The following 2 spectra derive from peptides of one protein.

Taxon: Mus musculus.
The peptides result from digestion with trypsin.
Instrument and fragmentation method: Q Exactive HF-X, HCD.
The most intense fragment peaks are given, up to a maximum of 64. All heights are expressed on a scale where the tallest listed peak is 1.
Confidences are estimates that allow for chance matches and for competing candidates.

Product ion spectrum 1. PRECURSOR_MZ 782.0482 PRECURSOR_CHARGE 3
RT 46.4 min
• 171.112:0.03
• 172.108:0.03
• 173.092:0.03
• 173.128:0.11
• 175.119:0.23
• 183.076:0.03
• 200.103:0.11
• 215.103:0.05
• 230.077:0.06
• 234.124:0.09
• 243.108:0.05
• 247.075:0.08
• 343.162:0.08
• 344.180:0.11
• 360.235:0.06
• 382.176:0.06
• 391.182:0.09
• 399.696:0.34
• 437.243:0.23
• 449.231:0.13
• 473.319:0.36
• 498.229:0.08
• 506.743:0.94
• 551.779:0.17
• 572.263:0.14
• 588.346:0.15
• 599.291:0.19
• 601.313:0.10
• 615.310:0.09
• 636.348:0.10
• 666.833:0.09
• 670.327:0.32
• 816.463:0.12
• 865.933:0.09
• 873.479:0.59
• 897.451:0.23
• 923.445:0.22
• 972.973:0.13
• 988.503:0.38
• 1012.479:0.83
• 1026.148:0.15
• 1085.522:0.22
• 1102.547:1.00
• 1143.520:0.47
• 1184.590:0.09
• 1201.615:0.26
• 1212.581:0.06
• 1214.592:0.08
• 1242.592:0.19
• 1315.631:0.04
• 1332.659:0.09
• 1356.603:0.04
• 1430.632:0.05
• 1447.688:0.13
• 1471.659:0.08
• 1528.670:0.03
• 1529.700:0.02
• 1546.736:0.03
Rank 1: NQREAAQVDMVNDGVEDLRGK (0.99)
Labelled peaks:
• 171.112:0.03 = n/a
• 172.108:0.03 = y3-NH3^2
• 173.092:0.03 = n/a
• 173.128:0.11 = n/a
• 175.119:0.23 = n/a
• 183.076:0.03 = n/a
• 200.103:0.11 = int(AQ)
• 215.103:0.05 = int(VD)
• 230.077:0.06 = int(ND)
• 234.124:0.09 = n/a
• 243.108:0.05 = b2
• 247.075:0.08 = int(DM)
• 343.162:0.08 = int(QVD)
• 344.180:0.11 = n/a
• 360.235:0.06 = y3
• 382.176:0.06 = n/a
• 391.182:0.09 = b7-NH3^2
• 399.696:0.34 = b7^2
• 437.243:0.23 = y8^2
• 449.231:0.13 = b8^2
• 473.319:0.36 = y4
• 498.229:0.08 = b9-NH3^2
• 506.743:0.94 = b9^2
• 551.779:0.17 = y10^2
• 572.263:0.14 = b10^2
• 588.346:0.15 = y5
• 599.291:0.19 = b5
• 601.313:0.10 = y11^2
• 615.310:0.09 = n/a
• 636.348:0.10 = n/a
• 666.833:0.09 = y12^2
• 670.327:0.32 = b6
• 816.463:0.12 = y7
• 865.933:0.09 = n/a
• 873.479:0.59 = y8
• 897.451:0.23 = b8
• 923.445:0.22 = n/a
• 972.973:0.13 = n/a
• 988.503:0.38 = y9
• 1012.479:0.83 = b9
• 1026.148:0.15 = n/a
• 1085.522:0.22 = y10-NH3
• 1102.547:1.00 = y10
• 1143.520:0.47 = b10
• 1184.590:0.09 = y11-NH3
• 1201.615:0.26 = y11
• 1212.581:0.06 = n/a
• 1214.592:0.08 = a11
• 1242.592:0.19 = b11
• 1315.631:0.04 = y12-NH3
• 1332.659:0.09 = y12
• 1356.603:0.04 = n/a
• 1430.632:0.05 = n/a
• 1447.688:0.13 = y13
• 1471.659:0.08 = b13
• 1528.670:0.03 = b14
• 1529.700:0.02 = n/a
• 1546.736:0.03 = y14

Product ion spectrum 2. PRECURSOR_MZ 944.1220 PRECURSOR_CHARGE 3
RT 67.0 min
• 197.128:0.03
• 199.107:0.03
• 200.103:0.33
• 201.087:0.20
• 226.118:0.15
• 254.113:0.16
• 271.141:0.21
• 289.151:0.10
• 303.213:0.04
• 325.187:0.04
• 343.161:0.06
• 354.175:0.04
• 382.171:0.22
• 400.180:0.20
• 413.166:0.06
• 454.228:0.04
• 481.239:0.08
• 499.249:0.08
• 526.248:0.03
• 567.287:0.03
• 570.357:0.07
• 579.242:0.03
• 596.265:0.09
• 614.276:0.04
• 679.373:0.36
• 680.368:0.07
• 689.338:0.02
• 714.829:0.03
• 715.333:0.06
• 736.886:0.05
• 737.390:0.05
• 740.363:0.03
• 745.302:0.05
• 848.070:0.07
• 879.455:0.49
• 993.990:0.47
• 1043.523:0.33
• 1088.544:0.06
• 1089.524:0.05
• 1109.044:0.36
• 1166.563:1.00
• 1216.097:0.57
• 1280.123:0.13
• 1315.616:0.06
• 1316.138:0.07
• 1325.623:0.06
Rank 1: EAAQVDMVNDGVEDLRGKYGTMIYR (0.99)
Labelled peaks:
• 197.128:0.03 = n/a
• 199.107:0.03 = n/a
• 200.103:0.33 = int(AQ)
• 201.087:0.20 = b2
• 226.118:0.15 = n/a
• 254.113:0.16 = b3-H2O
• 271.141:0.21 = int(AAQ)
• 289.151:0.10 = n/a
• 303.213:0.04 = n/a
• 325.187:0.04 = n/a
• 343.161:0.06 = int(QVD)
• 354.175:0.04 = n/a
• 382.171:0.22 = b4-H2O
• 400.180:0.20 = b4
• 413.166:0.06 = n/a
• 454.228:0.04 = n/a
• 481.239:0.08 = b5-H2O
• 499.249:0.08 = b5
• 526.248:0.03 = n/a
• 567.287:0.03 = n/a
• 570.357:0.07 = n/a
• 579.242:0.03 = n/a
• 596.265:0.09 = b6-H2O
• 614.276:0.04 = b6
• 679.373:0.36 = y11^2
• 680.368:0.07 = n/a
• 689.338:0.02 = n/a
• 714.829:0.03 = n/a
• 715.333:0.06 = n/a
• 736.886:0.05 = y12^2
• 737.390:0.05 = y12^2 13C
• 740.363:0.03 = y6
• 745.302:0.05 = n/a
• 848.070:0.07 = n/a
• 879.455:0.49 = y15^2
• 993.990:0.47 = y17^2
• 1043.523:0.33 = y18^2
• 1088.544:0.06 = y9
• 1089.524:0.05 = n/a
• 1109.044:0.36 = y19^2
• 1166.563:1.00 = y20^2
• 1216.097:0.57 = y21^2
• 1280.123:0.13 = y22^2
• 1315.616:0.06 = y23^2
• 1316.138:0.07 = n/a
• 1325.623:0.06 = n/a

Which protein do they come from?
Glutathione S-transferase P 2 (Gstp2, P46425).

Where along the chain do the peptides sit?
NQREAAQVDMVNDGVEDLRGK (83-103), EAAQVDMVNDGVEDLRGKYGTMIYR (86-110).

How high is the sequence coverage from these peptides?
13% (28 of 210 residues).